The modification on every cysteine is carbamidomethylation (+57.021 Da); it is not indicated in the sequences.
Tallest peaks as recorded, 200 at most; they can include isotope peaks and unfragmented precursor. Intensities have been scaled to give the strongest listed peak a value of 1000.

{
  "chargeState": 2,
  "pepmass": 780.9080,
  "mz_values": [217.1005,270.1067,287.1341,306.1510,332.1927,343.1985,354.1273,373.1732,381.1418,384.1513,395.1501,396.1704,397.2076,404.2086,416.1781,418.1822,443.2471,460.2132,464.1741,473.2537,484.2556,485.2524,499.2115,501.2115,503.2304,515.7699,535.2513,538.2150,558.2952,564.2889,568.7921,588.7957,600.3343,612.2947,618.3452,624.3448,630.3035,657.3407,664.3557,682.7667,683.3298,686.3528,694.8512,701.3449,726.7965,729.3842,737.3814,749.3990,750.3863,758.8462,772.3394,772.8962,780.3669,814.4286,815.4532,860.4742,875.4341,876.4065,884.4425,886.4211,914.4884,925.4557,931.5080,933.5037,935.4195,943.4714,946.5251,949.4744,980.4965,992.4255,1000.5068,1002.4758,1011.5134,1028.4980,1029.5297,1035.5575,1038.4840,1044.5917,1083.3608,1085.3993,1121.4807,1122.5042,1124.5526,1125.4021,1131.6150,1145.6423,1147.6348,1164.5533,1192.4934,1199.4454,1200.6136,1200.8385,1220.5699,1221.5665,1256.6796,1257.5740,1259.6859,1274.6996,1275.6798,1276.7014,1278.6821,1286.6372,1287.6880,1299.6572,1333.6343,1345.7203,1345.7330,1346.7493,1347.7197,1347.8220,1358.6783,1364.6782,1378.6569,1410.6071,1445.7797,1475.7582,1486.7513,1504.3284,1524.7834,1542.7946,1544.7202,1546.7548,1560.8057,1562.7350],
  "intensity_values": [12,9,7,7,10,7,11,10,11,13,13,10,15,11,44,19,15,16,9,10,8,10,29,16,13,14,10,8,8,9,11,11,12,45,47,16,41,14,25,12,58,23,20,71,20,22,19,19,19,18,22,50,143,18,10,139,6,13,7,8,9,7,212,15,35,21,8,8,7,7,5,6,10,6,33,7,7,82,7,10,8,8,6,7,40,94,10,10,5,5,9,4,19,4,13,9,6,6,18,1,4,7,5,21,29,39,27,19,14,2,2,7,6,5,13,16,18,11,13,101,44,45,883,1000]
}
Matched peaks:
| m/z | ion |
|---|---|
| 404.21 | y3 |
| 618.35 | y4 |
| 860.47 | y6 |
| 931.51 | y7 |
| 1044.59 | y8 |
| 1145.64 | y9 |
| 1345.72 | y11 |
| 287.13 | b3 |
| 416.18 | b4 |
| 630.30 | b6 |
| 701.34 | b7 |
| 814.43 | b8 |
| 943.47 | b9 |
| 1286.64 | b11 |
| 600.33 | y4-H2O |
| 914.49 | y7-NH3 |
| 1256.68 | y10-H2O |
| 664.36 | y11-H2O²⁺ |
| 270.11 | b3-NH3 |
| 499.21 | b5-H2O |
| 612.29 | b6-H2O |
| 683.33 | b7-H2O |
| 925.46 | b9-H2O |
| 1560.81 | precursor |
Ranked matches:
- SQAETIALEK(+86.04)EQK, 85%
Modifications: hydroxyisobutyrylation on K10; Elemental formula: C66H113N17O26; Calculated monoisotopic mass: 1559.8043 Da; Precursor error: -1.8 ppm; Intensity explained: 43%; Backbone bonds with an ion: 10 of 12; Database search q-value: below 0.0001; From protein: Homeobox protein cut-like 1 (Cux1, P53564); Residues: 155-167

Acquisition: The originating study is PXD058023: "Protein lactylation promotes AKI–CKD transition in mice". Sample from Mus musculus. Sample conditions: material: kidney. Cleavage enzyme: trypsin. MS used: timsTOF Pro. Fragments with a clear isotope pattern were recalculated as singly charged ions.